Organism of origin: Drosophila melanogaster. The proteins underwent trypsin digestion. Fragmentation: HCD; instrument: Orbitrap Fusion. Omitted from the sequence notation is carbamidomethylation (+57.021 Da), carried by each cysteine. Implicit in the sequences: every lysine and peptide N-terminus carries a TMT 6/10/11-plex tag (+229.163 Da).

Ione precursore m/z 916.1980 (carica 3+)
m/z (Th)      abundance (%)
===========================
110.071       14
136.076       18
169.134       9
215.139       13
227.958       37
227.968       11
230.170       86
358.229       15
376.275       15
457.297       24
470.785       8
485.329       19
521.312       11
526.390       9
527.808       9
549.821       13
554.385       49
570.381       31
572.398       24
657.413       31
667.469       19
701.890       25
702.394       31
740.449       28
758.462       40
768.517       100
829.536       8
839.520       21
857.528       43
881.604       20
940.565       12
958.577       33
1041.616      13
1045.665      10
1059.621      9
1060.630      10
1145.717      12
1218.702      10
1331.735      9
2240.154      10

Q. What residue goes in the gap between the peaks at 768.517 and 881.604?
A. It works out to 113.087, which fits leucine or isoleucine (L/I) (residue mass 113.084).

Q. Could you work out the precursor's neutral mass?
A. Using (m/z − 1.00728) × 3, the mass is 2745.572 Da.

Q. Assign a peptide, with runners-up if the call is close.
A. QVISTVTTGTNAQATYLPVKPV
How sure: secure, 99%

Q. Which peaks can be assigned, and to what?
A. 215.139 [y2 +PV]; 572.398 [y3 +K]; 768.517 [y5 +PV]; 881.604 [y6 +L]; 1145.717 [y8 +TY]; 358.229 [b1 +Q]; 457.297 [b2 +V]; 570.381 [b3 +I]; 657.413 [b4 +S]; 758.462 [b5 +T]; 857.528 [b6 +V]; 958.577 [b7 +T]; 1059.621 [b8 +T]; 1331.735 [b11 +GTN]; 554.385 [y3-H2O]; 740.449 [b5-H2O]; 839.520 [b6-H2O]; 940.565 [b7-H2O]; 1041.616 [b8-H2O]; 829.536 [a6]; 667.469 [int LPVK]; 136.076 [Y immonium]; 230.170 [cleaved tag]; 1060.630 [b8 M+1]

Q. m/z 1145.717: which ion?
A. Peak m/z 1145.717 -> y8: the last 8 residues (TYLPVKPV), charge 1+.